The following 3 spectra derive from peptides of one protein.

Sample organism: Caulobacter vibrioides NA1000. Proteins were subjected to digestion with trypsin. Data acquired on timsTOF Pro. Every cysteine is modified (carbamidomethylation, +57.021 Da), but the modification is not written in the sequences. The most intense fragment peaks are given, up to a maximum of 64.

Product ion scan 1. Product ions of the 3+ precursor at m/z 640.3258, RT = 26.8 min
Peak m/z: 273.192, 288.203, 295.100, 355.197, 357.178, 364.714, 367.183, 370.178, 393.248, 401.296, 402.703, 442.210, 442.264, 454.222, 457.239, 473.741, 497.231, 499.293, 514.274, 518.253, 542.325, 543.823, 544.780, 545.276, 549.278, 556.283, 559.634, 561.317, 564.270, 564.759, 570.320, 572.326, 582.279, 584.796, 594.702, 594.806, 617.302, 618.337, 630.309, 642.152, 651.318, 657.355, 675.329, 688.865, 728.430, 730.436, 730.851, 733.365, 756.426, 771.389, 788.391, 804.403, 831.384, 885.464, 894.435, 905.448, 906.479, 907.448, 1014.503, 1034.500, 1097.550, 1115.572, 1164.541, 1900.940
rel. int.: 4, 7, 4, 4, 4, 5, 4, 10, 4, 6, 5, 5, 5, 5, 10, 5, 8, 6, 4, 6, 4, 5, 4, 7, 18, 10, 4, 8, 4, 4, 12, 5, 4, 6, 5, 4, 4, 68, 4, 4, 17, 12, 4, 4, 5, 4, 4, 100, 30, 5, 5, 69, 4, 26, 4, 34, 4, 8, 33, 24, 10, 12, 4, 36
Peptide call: LKEAGASVEETADGCIIR
Estimated probability: 0.99
Ions assigned: y2 (288.203), y6++ (367.183), y7++ (402.703), b4 (442.264), b5 (499.293), a6 (542.325), b11-H2O++ (549.278), y4 (561.317), b6 (570.320), y10++ (582.279), b12-H2O++ (584.796), y5 (618.337), b13++ (651.318), b7 (657.355), y12++ (675.329), a8 (728.430), y14-NH3++ (730.851), y6 (733.365), b8 (756.426), y7 (804.403), b9 (885.464), y17-H2O++ (894.435), y8 (905.448), b10 (1014.503), y9 (1034.500), b11-H2O (1097.550), b11 (1115.572)

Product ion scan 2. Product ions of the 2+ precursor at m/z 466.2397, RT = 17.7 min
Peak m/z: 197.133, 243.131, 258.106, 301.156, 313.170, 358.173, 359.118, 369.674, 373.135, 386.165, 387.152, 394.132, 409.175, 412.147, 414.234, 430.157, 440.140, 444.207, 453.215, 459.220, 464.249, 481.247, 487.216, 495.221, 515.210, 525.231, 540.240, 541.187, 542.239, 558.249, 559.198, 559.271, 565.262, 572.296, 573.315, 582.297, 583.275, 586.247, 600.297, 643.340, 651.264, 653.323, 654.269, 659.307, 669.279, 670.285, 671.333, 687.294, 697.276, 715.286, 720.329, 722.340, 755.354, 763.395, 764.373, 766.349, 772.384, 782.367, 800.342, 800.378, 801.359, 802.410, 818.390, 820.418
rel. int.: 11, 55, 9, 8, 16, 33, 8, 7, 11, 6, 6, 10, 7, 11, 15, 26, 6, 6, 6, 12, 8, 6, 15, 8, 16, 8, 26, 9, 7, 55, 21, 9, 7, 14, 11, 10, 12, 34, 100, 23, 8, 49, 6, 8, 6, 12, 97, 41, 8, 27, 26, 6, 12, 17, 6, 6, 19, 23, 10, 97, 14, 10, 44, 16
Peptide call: IKGDGEAEL
Estimated probability: 0.99
Ions assigned: y2-H2O (243.131), internal-KGDG (358.173), internal-GDGE (359.118), internal-DGEA (373.135), internal-GEAE (387.152), b4 (414.234), b6-NH3 (583.275), b6 (600.297), a7 (643.340), b7-H2O (653.323), b7 (671.333), a8 (772.384), b8-H2O (782.367), b8 (800.378), y8-NH3 (801.359), y8 (818.390)

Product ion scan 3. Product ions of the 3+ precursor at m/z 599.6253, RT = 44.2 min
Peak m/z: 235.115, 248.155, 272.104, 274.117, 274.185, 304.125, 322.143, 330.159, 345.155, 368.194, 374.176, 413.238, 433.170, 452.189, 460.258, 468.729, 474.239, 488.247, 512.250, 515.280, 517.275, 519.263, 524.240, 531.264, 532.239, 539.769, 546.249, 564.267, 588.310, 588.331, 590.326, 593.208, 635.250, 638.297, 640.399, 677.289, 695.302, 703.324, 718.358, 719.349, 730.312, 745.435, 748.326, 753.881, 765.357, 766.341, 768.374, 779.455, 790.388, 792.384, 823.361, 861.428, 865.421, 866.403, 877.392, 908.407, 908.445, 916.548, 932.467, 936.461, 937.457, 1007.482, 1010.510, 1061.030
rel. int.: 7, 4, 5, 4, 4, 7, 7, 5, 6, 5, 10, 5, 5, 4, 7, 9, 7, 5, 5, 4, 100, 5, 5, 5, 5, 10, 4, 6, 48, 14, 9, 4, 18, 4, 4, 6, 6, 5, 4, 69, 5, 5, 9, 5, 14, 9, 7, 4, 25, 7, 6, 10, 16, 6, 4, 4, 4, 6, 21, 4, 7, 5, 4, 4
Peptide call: IEMGTYAVAAAMAGGEVR
Estimated probability: 0.99
Ions assigned: y2 (274.185), b3 (374.176), y4 (460.258), y5 (517.275), b5 (532.239), y6 (588.310), b6-H2O (677.289), b6 (695.302), y7 (719.349), b7-H2O (748.326), b7 (766.341), y8 (790.388), y9 (861.428), b8 (865.421), y10 (932.467), b9 (936.461), b10 (1007.482)

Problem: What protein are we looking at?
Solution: UDP-N-acetylglucosamine 1-carboxyvinyltransferase (murA, B8GZB1).

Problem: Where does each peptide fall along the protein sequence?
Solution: IEMGTYAVAAAMAGGEVR (238-255), LKEAGASVEETADGCIIR (271-288), IKGDGEAEL (421-429).

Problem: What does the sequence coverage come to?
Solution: 45 of its 429 residues (10%).